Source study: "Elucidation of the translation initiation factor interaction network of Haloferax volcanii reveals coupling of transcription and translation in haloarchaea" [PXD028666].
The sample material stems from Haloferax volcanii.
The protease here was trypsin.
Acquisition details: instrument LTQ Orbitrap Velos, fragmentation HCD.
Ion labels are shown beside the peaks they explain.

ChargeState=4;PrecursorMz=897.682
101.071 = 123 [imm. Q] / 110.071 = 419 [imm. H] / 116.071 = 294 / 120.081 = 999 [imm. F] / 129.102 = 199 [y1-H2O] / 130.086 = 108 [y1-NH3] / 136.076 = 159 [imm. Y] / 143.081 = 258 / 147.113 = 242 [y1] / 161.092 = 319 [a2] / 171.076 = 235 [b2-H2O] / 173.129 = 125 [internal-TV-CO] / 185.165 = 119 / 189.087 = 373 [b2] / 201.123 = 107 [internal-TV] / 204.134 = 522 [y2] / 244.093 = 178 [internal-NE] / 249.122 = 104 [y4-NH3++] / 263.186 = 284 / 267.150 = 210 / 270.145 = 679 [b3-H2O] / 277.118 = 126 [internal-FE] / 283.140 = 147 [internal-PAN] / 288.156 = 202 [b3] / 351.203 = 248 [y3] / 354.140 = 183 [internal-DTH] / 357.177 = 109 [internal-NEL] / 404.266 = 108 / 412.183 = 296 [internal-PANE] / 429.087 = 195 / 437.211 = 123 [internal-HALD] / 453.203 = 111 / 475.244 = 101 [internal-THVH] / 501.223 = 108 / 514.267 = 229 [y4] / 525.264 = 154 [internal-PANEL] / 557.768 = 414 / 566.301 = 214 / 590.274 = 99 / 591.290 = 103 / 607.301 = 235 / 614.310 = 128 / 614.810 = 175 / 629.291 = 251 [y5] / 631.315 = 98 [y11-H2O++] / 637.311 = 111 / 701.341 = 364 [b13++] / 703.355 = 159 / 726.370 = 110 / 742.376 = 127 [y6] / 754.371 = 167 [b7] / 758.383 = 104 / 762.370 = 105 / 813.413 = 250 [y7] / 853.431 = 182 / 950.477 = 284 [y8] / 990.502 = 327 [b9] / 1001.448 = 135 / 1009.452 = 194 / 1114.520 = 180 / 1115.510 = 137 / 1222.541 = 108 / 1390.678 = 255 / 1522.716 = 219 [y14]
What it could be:
- STVIDTHVHPANELFFEQGGESLEHALDYFGK, 0.90
Elemental formula: C162H235N41O52
Calculated monoisotopic mass: 3586.7005 Da
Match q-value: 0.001
Neutral mass: 3586.699 Da
Order taken from the database: S1-T2, I4-H7, V8-H9, P10-E13, L14-Q18, G19-E24